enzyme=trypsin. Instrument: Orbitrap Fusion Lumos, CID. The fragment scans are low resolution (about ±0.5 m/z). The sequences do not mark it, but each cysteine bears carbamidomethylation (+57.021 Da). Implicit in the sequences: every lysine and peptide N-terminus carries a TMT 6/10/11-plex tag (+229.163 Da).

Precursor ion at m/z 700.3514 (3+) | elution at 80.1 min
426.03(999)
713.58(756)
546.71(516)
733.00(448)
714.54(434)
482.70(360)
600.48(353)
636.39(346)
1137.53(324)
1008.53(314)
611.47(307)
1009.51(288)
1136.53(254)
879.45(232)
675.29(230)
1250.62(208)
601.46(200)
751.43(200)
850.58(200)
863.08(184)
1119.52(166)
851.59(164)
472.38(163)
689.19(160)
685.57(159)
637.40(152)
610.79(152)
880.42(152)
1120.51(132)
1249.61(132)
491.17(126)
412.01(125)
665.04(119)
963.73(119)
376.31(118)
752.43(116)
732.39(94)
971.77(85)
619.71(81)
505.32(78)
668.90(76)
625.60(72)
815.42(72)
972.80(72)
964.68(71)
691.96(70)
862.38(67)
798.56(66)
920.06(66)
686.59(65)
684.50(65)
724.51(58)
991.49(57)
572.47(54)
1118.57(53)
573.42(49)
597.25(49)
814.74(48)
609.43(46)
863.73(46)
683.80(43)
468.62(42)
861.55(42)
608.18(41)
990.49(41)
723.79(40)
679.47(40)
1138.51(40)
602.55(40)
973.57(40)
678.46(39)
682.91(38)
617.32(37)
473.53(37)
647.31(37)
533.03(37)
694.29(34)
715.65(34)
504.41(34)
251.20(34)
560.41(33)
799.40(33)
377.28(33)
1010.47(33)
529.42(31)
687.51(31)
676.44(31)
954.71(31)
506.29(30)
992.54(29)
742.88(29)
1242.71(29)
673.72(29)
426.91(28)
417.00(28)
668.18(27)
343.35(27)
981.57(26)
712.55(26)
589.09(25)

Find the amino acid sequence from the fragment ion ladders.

Precursor at m/z 700.3514 and 3+, hence neutral mass 2098.032 Da.

y ions in order from the C-terminus, measured from water plus a proton (19.018):
y(n) 376.31: +357.29 = tentatively K(+229.16)
y(n) 505.32: +129.01 = E
y(n) 636.39: +131.07 = M
y(n) 751.43: +115.04 = D
y(n) 879.45: +128.02 = Q
y(n) 1008.53: +129.08 = E
y(n) 1136.53: +128.00 = Q
y(n) 1249.61: +113.08 = L/I
MH+ - last y ion: 849.43 = an open gap

b series (read from the N-terminus; start 1.007, a proton):
b1 343.35: +342.34 = L/I with the terminal +229.16
b2 472.38: +129.03 = E
b3 529.42: +57.04 = G
b4 600.48: +71.06 = A
b5 713.58: +113.10 = L/I
b6 850.58: +137.00 = H
b7 963.73: +113.15 = L/I

So far the sequence reads LEGALHLQEQDME{357.29}, with masses in place of the unread parts. L stands for leucine or isoleucine, which have the same mass.

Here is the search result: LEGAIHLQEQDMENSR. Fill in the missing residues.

Gap 357.29 -> NSR (357.176)
Total: 2098.032 Da calculated, 2098.032 Da from the precursor.

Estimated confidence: 99%
Annotation: {"343.35": "b1", "376.31": "y3", "377.28": "y3+i", "426.03": "b6^2", "472.38": "b2", "473.53": "b2+i", "482.70": "b7^2", "505.32": "y4", "506.29": "y4+i", "529.42": "b3", "546.71": "b8^2", "600.48": "b4", "610.79": "b9^2", "636.39": "y5", "637.40": "y5+i", "675.29": "b10^2", "685.57": "a5 or y11-NH3^2", "713.58": "b5", "714.54": "b5+i", "732.39": "b11^2", "751.43": "y6", "752.43": "y6+i", "850.58": "b6", "879.45": "y7", "880.42": "y7+i", "963.73": "b7", "964.68": "b7+i", "1008.53": "y8", "1118.57": "y9-H2O", "1119.52": "y9-NH3", "1120.51": "y9-NH3+i", "1136.53": "y9", "1249.61": "y10"}